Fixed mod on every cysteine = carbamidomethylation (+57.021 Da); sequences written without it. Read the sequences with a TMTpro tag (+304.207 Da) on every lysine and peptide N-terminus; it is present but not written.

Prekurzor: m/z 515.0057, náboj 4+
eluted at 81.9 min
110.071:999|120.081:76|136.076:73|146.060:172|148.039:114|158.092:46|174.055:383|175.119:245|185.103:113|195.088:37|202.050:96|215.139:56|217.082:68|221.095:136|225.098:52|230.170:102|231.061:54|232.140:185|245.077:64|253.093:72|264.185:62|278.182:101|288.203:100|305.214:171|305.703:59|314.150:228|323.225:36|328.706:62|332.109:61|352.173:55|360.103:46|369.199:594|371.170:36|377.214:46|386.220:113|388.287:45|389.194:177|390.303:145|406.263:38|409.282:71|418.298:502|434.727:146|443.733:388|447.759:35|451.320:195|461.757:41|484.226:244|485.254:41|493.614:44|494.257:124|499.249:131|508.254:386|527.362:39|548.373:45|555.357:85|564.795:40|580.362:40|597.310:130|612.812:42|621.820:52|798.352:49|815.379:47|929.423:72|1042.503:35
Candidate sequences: {"LHTDDELNW(diox)LDHGR": "probable, 90%"}
Modified residues: dioxidation on W9 | Calculated mass: 2055.9935 Da | Precursor error: +0.1 ppm | Organism: Homo sapiens | Measured neutral mass: 2055.994 Da | Residues whose order the peaks leave open: none
Peak labels: 110.071 is immonium H, 158.092 is y(1)-NH3, 175.119 is y(1), 185.103 is y(3)++, 195.088 is internal HG, 217.082 is internal TD, 225.098 is internal DH-CO, 231.061 is internal DD, 232.140 is y(2), 245.077 is internal DE, 253.093 is internal DH, 278.182 is b(2)++, 305.214 is tag ion, 328.706 is b(3)++, 332.109 is internal TDD, 352.173 is y(3)-NH3, 360.103 is internal DDE, 369.199 is y(3), 377.214 is b(4)-H2O++, 386.220 is b(4)++, 390.303 is a(1), 418.298 is b(1), 434.727 is b(5)-H2O++, 443.733 is b(5)++, 484.226 is y(4), 499.249 is b(6)-H2O++, 508.254 is b(6)++, 527.362 is a(2), 555.357 is b(2), 564.795 is b(7)++, 597.310 is y(5), 612.812 is b(8)-H2O++, 621.820 is b(8)++, 798.352 is y(6)-NH3, 815.379 is y(6), 929.423 is y(7), 1042.503 is y(8)

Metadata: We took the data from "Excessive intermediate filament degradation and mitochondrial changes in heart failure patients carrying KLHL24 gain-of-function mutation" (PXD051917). Derived from Homo sapiens. Digested with trypsin. Setup: Orbitrap Exploris 480, HCD.